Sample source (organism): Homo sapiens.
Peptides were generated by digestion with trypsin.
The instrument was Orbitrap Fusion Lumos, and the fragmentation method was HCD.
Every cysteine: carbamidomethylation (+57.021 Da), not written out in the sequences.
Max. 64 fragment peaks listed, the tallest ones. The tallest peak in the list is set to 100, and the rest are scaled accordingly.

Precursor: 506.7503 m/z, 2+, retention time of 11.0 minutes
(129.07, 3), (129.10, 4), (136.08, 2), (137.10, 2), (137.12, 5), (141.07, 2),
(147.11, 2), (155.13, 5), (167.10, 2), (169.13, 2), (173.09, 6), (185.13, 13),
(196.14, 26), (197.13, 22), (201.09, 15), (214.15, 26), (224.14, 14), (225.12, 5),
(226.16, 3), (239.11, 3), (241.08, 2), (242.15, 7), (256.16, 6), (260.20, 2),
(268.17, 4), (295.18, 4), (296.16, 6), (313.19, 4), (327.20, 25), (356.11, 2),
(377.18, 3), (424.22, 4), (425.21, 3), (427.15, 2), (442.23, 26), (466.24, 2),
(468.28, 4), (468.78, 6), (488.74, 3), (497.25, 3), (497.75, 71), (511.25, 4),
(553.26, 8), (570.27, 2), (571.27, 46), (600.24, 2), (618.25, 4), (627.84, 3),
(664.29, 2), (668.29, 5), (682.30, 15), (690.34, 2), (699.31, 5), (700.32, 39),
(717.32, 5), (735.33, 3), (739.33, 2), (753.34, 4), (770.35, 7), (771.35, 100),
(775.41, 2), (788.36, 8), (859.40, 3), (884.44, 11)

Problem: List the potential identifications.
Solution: QLAEEDAAR[+10.0083] (0.99)

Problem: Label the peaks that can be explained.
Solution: 173.09 int AE-CO, 185.13 y1, 201.09 int AE, 214.15 a2, 224.14 b2-H2O, 225.12 b2-NH3, 242.15 b2, 256.16 y2, 295.18 b3-H2O, 296.16 b3-NH3, 313.19 b3, 327.20 y3, 377.18 y7-H2O++, 424.22 b4-H2O, 425.21 b4-NH3, 442.23 b4, 497.75 prec-H2O++, 553.26 b5-H2O, 571.27 b5, 668.29 b6-H2O, 682.30 y6-H2O, 700.32 y6, 739.33 b7-H2O, 753.34 y7-H2O, 771.35 y7, 884.44 y8

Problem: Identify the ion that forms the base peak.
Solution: The annotation at m/z 771.35 is y7, which stands for the last 7 residues (AEEDAAR), charge 1+.

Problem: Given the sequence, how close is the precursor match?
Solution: We calculate m/z 506.7503, so the error is 0.0 ppm.

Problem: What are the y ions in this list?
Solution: y1, y2, y3, y6, y7 and y8.